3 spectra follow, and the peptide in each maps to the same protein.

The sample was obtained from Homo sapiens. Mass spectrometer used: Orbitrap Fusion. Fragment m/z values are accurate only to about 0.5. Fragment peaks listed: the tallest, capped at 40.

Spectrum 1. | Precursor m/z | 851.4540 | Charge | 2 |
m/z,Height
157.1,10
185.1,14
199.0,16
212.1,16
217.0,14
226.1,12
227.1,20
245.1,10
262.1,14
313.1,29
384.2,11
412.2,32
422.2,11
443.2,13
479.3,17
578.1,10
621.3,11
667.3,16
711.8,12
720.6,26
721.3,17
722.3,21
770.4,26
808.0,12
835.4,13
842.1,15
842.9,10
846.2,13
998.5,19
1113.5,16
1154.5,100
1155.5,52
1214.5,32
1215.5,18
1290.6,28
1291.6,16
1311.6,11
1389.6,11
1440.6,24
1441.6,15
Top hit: SPQVK[+8.0142]PASTMGMGPLGK[+8.0142] - 0.99
Labelled peaks: 157.1 [a2] | 185.1 [b2] | 212.1 [y2] | 313.1 [b3] | 384.2 [a4] | 412.2 [b4] | 422.2 [y4] | 479.3 [y5] | 578.1 [y12^2] | 667.3 [y7] | 808.0 [y16^2] | 1154.5 [y12] | 1155.5 [y12 13C] | 1290.6 [y13] | 1291.6 [y13 13C] | 1389.6 [y14]

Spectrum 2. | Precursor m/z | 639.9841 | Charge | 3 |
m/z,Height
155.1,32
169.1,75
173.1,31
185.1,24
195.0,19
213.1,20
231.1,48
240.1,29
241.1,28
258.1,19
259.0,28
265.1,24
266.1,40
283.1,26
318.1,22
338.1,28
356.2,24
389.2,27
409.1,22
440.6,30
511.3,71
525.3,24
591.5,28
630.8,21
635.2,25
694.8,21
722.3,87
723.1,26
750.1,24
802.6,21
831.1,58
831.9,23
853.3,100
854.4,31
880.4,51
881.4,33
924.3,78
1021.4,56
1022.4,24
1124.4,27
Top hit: GSLGSQGAK[+8.0142]DEPEEELQK[+8.0142] - 0.99
Labelled peaks: 155.1 [y1] | 240.1 [b3-18] | 258.1 [b3] | 265.1 [y2-18] | 283.1 [y2] | 525.3 [y4] | 630.8 [y10^2] | 694.8 [y12^2] | 802.6 [y14^2] | 831.1 [y15^2] | 880.4 [y7] | 881.4 [y7 13C] | 1124.4 [y9]

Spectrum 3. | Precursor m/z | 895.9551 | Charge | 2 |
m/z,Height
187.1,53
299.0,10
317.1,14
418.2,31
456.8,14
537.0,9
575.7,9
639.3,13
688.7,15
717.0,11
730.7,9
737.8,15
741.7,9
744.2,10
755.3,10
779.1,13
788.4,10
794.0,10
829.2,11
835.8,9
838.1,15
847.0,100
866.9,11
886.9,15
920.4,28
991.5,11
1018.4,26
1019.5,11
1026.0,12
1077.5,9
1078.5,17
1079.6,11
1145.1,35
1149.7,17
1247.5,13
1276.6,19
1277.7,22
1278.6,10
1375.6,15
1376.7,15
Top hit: TSQVGAASAPAK[+8.0142]ES[+79.9663]PR[+10.0083]K[+8.0142] - 0.99
Labelled peaks: 299.0 [b3-18] | 317.1 [b3] | 418.2 [y3] | 639.3 [y13-98^2] | 688.7 [y13^2 or y14-98^2] | 737.8 [y14^2] | 755.3 [b9-18] | 847.0 [parent-98^2] | 886.9 [parent-18^2] | 920.4 [y8-98] | 991.5 [y9-98] | 1018.4 [y8] | 1019.5 [y8 13C] | 1077.5 [b12] | 1078.5 [y10-98] | 1079.6 [y10-98 13C] | 1149.7 [y11-98] | 1247.5 [y11] | 1277.7 [y13-98] | 1278.6 [y13-98 13C] | 1375.6 [y13] | 1376.7 [y14-98]

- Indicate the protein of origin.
  Treacle protein (TCOF1, Q13428).

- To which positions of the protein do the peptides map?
  TSQVGAASAPAKESPRK (368-384), SPQVKPASTMGMGPLGK (503-519), GSLGSQGAKDEPEEELQK (1406-1423).

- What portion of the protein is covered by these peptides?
  52 of 1488 residues; coverage 3%.